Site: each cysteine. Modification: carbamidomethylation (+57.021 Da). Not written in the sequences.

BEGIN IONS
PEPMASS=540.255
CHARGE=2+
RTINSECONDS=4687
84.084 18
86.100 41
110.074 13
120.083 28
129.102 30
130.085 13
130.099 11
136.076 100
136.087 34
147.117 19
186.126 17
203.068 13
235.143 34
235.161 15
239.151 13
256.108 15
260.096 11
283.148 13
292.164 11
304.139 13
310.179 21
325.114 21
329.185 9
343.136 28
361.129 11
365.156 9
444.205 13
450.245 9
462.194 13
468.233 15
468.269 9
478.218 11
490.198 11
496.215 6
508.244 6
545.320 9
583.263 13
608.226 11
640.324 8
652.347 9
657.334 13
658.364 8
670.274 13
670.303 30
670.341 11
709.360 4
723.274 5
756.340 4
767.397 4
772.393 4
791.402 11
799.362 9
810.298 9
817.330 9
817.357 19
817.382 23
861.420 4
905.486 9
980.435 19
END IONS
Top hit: VYFSDGTYK, probability 99%
Elemental formula: C51H70N10O16 | Theoretical neutral mass: 1078.4971 Da | Share of listed intensity explained: 36% | Bond coverage: 5 of 8 | Neutral mass: 1078.495 Da | Stretches of unproven order: D5-T7, Y8-K9
Annotated peaks: 120.083 -> immonium F | 129.102 -> y1-18 | 130.085 -> y1-17 | 136.076 -> immonium Y | 235.143 -> a2 | 292.164 -> y2-18 | 310.179 -> y2 | 583.263 -> y5 | 670.303 -> y6 | 799.362 -> y7-18 | 817.382 -> y7 | 980.435 -> y8

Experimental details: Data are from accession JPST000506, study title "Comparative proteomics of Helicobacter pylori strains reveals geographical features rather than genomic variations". Sample conditions: organism: Helicobacter pylori. The proteins were cleaved with trypsin.